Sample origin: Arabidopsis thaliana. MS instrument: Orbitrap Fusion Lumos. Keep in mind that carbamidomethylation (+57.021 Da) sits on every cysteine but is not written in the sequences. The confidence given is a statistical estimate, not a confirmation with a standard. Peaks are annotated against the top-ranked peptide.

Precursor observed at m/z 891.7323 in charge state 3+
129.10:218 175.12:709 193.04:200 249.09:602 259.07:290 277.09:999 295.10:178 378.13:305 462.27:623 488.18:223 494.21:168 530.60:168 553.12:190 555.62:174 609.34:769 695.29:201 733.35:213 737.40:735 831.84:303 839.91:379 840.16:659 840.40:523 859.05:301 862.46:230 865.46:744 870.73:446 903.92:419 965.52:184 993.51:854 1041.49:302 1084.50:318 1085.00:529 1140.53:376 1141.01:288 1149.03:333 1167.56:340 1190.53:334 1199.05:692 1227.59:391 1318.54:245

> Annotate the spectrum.
y1 +R: 175.12
y4 +STV: 462.27
y5 +F: 609.34
y6 +Q: 737.40
y7 +Q: 865.46
y8 +Q: 993.51
y10 +SM[+15.9949]: 1227.59
y18^2: 1084.50
y20^2 +TQ: 1199.05
b2 +M[+15.9949]E: 277.09
b3 +T: 378.13
b11: 1318.54
y12-H2O^2: 733.35
b2-H2O: 259.07
b4-H2O: 488.18
b8-H2O^2: 494.21
b14-H2O^2: 831.84
a2: 249.09
y18^2 isotope: 1085.00

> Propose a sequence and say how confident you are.
* M[+15.9949]ETQSFQHGQQQSM[+15.9949]QQQFSTVR (confident)

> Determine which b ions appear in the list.
b2, b3 and b11.